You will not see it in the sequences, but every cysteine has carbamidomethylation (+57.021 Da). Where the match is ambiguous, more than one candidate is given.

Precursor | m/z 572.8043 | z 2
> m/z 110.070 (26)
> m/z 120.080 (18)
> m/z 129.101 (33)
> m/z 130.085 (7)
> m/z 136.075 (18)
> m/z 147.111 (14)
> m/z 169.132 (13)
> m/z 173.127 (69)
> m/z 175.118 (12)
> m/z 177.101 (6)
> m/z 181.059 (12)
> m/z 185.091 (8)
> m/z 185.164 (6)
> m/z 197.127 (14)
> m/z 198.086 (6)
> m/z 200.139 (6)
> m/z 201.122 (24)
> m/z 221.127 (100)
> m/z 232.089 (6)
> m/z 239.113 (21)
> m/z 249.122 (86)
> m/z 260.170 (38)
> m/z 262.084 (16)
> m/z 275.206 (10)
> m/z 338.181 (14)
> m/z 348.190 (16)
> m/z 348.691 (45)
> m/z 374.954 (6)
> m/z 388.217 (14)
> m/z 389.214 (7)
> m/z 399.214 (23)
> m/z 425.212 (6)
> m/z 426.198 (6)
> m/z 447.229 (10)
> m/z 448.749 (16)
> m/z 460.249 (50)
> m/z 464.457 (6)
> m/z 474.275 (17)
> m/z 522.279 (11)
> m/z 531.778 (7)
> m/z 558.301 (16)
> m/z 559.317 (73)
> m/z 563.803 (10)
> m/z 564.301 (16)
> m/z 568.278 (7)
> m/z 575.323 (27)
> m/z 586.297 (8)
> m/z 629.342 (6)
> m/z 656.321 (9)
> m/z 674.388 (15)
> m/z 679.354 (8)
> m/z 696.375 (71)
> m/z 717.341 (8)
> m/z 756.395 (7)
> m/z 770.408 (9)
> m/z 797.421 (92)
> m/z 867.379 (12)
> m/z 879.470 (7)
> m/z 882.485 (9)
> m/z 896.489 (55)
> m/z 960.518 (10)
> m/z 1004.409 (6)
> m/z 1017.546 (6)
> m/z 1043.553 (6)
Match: TFVTHVAEGR(me2)
Confidence in the match: 60%
Close rivals: something unlisted (40%)
Assignments:
a2	221.127
y7	797.421
b2	249.122
y5	559.317
y6	696.375
int(VT-28)	173.127
y8	896.489
y4	460.249
y6^2+	348.691
y2	260.170
imm(H)	110.070
int(VT)	201.122
y7^2+	399.214
int(TH)	239.113
imm(F)	120.080
y8^2+	448.749
b3	348.190
a5	558.301
int(VTH)	338.181
y9^2+	522.279
prec-18^2+	563.803
b5	586.297
y6-17	679.354
b7	756.395
y8-17	879.470
y3	389.214
y9	1043.553

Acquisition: Species sampled: Flavobacterium johnsoniae UW101. Digestion enzyme: trypsin. Source instrument: Orbitrap Fusion Lumos.